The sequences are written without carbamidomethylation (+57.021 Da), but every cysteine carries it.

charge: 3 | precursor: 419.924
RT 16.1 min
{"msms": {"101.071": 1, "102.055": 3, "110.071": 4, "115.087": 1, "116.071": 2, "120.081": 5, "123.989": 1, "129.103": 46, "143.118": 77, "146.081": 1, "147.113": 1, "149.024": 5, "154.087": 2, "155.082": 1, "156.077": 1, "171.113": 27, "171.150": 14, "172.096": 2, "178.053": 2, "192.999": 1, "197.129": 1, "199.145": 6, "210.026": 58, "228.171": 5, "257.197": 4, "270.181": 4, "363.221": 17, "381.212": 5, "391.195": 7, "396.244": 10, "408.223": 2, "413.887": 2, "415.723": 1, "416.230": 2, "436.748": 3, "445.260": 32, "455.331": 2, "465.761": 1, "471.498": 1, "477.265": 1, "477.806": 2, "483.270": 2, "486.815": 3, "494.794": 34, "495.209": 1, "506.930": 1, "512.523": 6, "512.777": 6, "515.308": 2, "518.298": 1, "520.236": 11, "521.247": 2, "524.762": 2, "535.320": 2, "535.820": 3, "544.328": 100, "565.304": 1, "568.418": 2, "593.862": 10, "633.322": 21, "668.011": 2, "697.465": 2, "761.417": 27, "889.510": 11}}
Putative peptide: AVVVKKIETRD
Estimated confidence: near certain, 99%
Mods: none
Formula: C55H100N16O17
Calculated mass: 1256.7452 Da
Bonds covered: 8 of 10
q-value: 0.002
From protein: Keratin, type II cytoskeletal 8 (KRT8, P05787)
Location: 460-470
Species: Homo sapiens
Stretches of unproven order: T9-D11
Interpreted peaks: 544.328 -> y9++ | 143.118 -> a2 | 494.794 -> y8++ | 445.260 -> y7++ | 171.113 -> b2 | 761.417 -> y6 | 633.322 -> y5 | 363.221 -> y9+++ | 171.150 -> VV-CO internal | 889.510 -> y7 | 520.236 -> y4 | 593.862 -> y10++ | 396.244 -> y10+++ | 391.195 -> y3 | 199.145 -> VV internal | 381.212 -> y6++ | 228.171 -> VK internal | 257.197 -> KK internal | 270.181 -> b3 | 102.055 -> imm. E | 436.748 -> y7-NH3++ | 535.820 -> y9-NH3++ | 535.320 -> y9-H2O++

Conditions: Biological source: Homo sapiens. Recorded for this sample: genotype: wild type. The workflow contained no protease digestion step. For these measurements the instrument was Orbitrap Exploris 480.